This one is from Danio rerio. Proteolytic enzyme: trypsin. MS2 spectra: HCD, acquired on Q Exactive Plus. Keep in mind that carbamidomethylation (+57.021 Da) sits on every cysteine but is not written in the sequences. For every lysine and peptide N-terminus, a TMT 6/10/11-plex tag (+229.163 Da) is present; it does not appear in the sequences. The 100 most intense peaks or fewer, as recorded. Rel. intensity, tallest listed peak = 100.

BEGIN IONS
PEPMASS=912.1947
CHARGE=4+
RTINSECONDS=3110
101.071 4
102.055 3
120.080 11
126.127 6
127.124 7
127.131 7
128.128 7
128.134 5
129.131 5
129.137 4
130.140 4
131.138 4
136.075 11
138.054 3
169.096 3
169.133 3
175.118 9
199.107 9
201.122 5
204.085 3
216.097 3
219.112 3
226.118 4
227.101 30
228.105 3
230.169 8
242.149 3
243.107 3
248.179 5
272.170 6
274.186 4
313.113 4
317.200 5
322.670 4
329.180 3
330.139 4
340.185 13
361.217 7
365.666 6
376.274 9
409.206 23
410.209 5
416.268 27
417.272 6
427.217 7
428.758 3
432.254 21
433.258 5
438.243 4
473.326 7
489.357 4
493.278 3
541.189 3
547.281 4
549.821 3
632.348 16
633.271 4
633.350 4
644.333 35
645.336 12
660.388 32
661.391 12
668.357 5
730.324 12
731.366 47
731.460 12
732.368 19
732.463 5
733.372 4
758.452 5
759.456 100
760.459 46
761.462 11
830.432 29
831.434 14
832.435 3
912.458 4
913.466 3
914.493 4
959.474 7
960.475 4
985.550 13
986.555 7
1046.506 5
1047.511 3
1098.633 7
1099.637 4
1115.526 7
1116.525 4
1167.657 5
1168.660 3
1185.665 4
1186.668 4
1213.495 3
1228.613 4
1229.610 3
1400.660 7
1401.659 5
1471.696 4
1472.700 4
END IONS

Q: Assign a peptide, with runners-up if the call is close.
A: SVPFVPELSLQNSQASYAGDLS[Phospho]SEVSPDASVR, probability 95%

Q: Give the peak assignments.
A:
m/z 101.071: imm. Q
m/z 102.055: imm. E
m/z 120.080: imm. F
m/z 126.127: tag reporter
m/z 127.124: tag reporter
m/z 127.131: tag reporter
m/z 128.128: tag reporter
m/z 128.134: tag reporter
m/z 129.131: tag reporter
m/z 129.137: tag reporter
m/z 130.140: tag reporter
m/z 131.138: tag reporter
m/z 136.075: imm. Y
m/z 175.118: y1
m/z 199.107: internal PE-CO
m/z 201.122: internal LS
m/z 216.097: internal SQ
m/z 227.101: internal PE
m/z 228.105: internal PE isotope
m/z 230.169: cleaved tag
m/z 242.149: internal LQ
m/z 243.107: internal QN
m/z 274.186: y2
m/z 317.200: b1
m/z 322.670: y6²⁺
m/z 329.180: internal SLQ
m/z 330.139: internal QNS
m/z 340.185: internal PEL
m/z 361.217: y3
m/z 416.268: b2
m/z 417.272: b2 isotope
m/z 427.217: internal PELS
m/z 432.254: y4
m/z 433.258: y4 isotope
m/z 547.281: y5
m/z 644.333: y6
m/z 645.336: y6 isotope
m/z 660.388: b4
m/z 661.391: b4 isotope
m/z 668.357: internal PELSLQ
m/z 731.366: y7
m/z 731.460: a5
m/z 732.368: y7 isotope
m/z 732.463: a5 isotope
m/z 733.372: y7 2nd isotope
m/z 759.456: b5
m/z 760.459: b5 isotope
m/z 761.462: b5 2nd isotope
m/z 830.432: y8
m/z 831.434: y8 isotope
m/z 832.435: y8 2nd isotope
m/z 959.474: y9
m/z 960.475: y9 isotope
m/z 985.550: b7
m/z 986.555: b7 isotope
m/z 1046.506: y10
m/z 1047.511: y10 isotope
m/z 1098.633: b8
m/z 1099.637: b8 isotope
m/z 1115.526: y11-H3PO4
m/z 1116.525: y11-H3PO4 isotope
m/z 1167.657: b9-H2O
m/z 1168.660: b9-H2O isotope
m/z 1185.665: b9
m/z 1186.668: b9 isotope
m/z 1213.495: y11
m/z 1228.613: y12-H3PO4
m/z 1229.610: y12-H3PO4 isotope
m/z 1400.660: y14-H3PO4
m/z 1401.659: y14-H3PO4 isotope
m/z 1471.696: y15-H3PO4
m/z 1472.700: y15-H3PO4 isotope

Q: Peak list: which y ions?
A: y1, y2, y3, y4, y5, y6, y7, y8, y9, y10 and y11.

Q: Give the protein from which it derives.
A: Vitellogenin 4 precursor (vtg4, A0A8M1NAN4), residues 930 to 961 (shared; other genes: 1).

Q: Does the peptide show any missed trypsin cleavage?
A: There are none.

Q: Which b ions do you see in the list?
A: b1, b2, b4, b5, b7, b8 and b9.